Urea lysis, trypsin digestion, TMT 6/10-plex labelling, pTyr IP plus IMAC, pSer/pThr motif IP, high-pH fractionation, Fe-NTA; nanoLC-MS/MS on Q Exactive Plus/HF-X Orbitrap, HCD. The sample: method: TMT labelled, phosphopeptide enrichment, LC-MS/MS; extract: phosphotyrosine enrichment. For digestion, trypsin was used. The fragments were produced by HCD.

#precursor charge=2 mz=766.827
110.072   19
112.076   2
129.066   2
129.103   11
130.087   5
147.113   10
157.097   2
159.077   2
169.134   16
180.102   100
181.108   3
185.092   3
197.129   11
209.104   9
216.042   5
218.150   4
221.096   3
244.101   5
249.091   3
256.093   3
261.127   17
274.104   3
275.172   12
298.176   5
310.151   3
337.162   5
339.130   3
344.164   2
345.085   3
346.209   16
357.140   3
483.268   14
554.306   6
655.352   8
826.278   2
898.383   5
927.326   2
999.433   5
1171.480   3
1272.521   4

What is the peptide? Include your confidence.
LM[Oxidation]TGDTY[Phospho]TAHAGAK
How sure: 0.99

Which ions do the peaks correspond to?
110.072 -> H immonium; 129.103 -> y1-H2O; 130.087 -> y1-NH3; 147.113 -> y1; 197.129 -> b2-CH4SO; 216.042 -> Y(ph) immonium; 218.150 -> y2; 256.093 -> int. TGD-H2O; 261.127 -> b2; 274.104 -> int. TGD; 275.172 -> y3; 298.176 -> b3-CH4SO; 310.151 -> int. TAH; 337.162 -> int. AHAG; 344.164 -> b3-H2O; 346.209 -> y4; 483.268 -> y5; 554.306 -> y6; 655.352 -> y7; 898.383 -> y8; 999.433 -> y9; 1171.480 -> y11; 1272.521 -> y12